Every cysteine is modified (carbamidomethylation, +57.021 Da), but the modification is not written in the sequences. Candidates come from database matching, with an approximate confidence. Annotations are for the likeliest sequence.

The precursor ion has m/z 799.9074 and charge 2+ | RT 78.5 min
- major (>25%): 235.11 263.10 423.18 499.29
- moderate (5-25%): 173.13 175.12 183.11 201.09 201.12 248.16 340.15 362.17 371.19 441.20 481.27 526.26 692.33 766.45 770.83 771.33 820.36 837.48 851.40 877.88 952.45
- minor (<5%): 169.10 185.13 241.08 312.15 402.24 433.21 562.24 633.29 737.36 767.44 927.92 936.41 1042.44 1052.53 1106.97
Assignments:
- y(2) +TK, 248.16
- y(4) +PG, 402.24
- y(5) +P, 499.29
- y(8) +PAV, 766.45
- y(9) +A, 837.48
- b(2) +DF, 263.10
- b(3) +V, 362.17
- b(4) +A, 433.21
- b(5) +E, 562.24
- b(6) +A, 633.29
- y(5)-H2O, 481.27
- a(2), 235.11
- int. AP, 169.10
- int. AE, 201.09
- int. VAEA, 371.19
Sequence: DFVAEAEAPAVPPGTK [secure]
Mods: none | Molecular formula: C72H111N17O24 | Source protein: Paraquat-inducible protein, putative (SPO1249, Q5LU11) | Measured neutral mass: 1597.800 Da | Order not shown by the fragments: D1-F2, P9-V11, P13-G14, T15-K16

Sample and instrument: The study covers Alteromonas macleodii and Ruegeria pomeroyi DSS-3. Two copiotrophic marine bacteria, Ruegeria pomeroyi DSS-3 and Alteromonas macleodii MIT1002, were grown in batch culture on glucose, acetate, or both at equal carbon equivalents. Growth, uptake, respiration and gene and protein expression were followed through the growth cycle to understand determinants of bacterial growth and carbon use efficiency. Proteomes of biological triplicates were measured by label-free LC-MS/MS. Experimental condition: strain: DSS-3; material: cells; medium: acetate. Proteolysis was carried out with trypsin. MS instrument: Orbitrap Fusion.